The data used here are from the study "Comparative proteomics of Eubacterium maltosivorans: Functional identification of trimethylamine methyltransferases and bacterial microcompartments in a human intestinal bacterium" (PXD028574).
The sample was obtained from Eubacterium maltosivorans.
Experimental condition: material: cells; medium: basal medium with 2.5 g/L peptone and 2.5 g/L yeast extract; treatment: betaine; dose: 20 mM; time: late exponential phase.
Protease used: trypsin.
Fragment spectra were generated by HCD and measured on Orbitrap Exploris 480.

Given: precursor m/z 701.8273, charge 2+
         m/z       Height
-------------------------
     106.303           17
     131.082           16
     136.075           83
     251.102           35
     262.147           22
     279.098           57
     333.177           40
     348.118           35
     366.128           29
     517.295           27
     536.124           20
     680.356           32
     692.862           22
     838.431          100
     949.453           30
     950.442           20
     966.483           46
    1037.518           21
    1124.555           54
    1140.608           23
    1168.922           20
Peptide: YDSAQGTYALADK - 0.99
Mods: none
Elemental formula: C61H91N15O23
Theoretical neutral mass: 1401.6412 Da
Error: -0.8 ppm
Share of listed intensity explained: 78%
Bond coverage: 7 of 12
Protein match: Glyceraldehyde-3-phosphate dehydrogenase (gap, A0A4P9CD46)
Position in protein: 47-59
Taxon: Eubacterium maltosivorans
Observed mass: 1401.640 Da
Order not shown by the fragments: Y1-D2, G6-T7, A9-L10, A11-K13
Identified fragments: immonium Y = 136.08 | a2 = 251.10 | b2 = 279.10 | y3 = 333.18 | b3-18 = 348.12 | b3 = 366.13 | y5 = 517.30 | y6 = 680.36 | y8 = 838.43 | y9-17 = 949.45 | y9 = 966.48 | y10 = 1037.52 | y11 = 1124.56